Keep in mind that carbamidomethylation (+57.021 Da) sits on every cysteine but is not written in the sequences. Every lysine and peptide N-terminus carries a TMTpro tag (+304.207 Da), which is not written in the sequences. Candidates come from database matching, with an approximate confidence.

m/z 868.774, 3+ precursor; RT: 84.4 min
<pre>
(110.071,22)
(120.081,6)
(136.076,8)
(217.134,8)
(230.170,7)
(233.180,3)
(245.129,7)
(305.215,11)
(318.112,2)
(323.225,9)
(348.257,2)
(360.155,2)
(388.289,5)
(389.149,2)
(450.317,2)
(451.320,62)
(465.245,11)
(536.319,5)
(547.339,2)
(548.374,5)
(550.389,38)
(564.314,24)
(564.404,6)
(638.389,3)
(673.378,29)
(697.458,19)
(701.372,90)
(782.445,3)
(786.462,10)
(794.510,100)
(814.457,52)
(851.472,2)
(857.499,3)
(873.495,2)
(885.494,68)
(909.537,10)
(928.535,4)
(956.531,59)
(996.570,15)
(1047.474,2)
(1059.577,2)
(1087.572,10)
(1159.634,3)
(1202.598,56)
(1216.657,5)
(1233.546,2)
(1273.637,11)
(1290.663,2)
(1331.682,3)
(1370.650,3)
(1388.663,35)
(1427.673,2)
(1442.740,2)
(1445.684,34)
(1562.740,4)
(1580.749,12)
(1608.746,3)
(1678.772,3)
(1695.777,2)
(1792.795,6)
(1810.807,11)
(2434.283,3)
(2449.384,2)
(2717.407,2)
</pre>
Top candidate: CVHLAAMDAN[Deamidated]GYSDPFVK
Probability correct: 0.99
Monoisotopic mass: 2603.3009 Da | Backbone bonds with an ion: 17 of 17 | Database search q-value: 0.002 | Protein match: Rabphilin-3A (Rph3a, P47709) | Residues: 564-581 | Measured neutral mass: 2603.300 Da
Ions assigned:
m/z 110.07: imm. H
m/z 120.08: imm. F
m/z 136.08: imm. Y
m/z 217.13: PF-CO internal
m/z 245.13: PF internal
m/z 305.22: cleaved tag
m/z 318.11: AMD internal
m/z 360.16: DPF internal
m/z 389.15: AAMD internal
m/z 451.32: y1
m/z 465.25: b1
m/z 536.32: a2
m/z 550.39: y2
m/z 564.31: b2
m/z 673.38: a3
m/z 697.46: y3
m/z 701.37: b3
m/z 786.46: a4
m/z 794.51: y4
m/z 814.46: b4
m/z 857.50: a5
m/z 885.49: b5
m/z 909.54: y5
m/z 928.54: a6
m/z 956.53: b6
m/z 996.57: y6
m/z 1059.58: a7
m/z 1087.57: b7
m/z 1159.63: y7
m/z 1202.60: b8
m/z 1216.66: y8
m/z 1273.64: b9
m/z 1331.68: y9
m/z 1370.65: b10-H2O
m/z 1388.66: b10
m/z 1427.67: b11-H2O
m/z 1445.68: b11
m/z 1580.75: a12
m/z 1608.75: b12
m/z 1695.78: b13
m/z 1792.80: b14-H2O
m/z 1810.81: b14

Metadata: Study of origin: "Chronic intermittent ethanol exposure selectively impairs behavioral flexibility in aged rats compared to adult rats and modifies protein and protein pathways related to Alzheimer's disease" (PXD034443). Sample species: Rattus norvegicus. The sample: material: hippocampus; time: young adult (8 weeks old at start); tmt mix: ethanol gavage and water gavage rats; fraction: 1. Digest: trypsin. Tandem mass spectra were obtained on Q Exactive HF.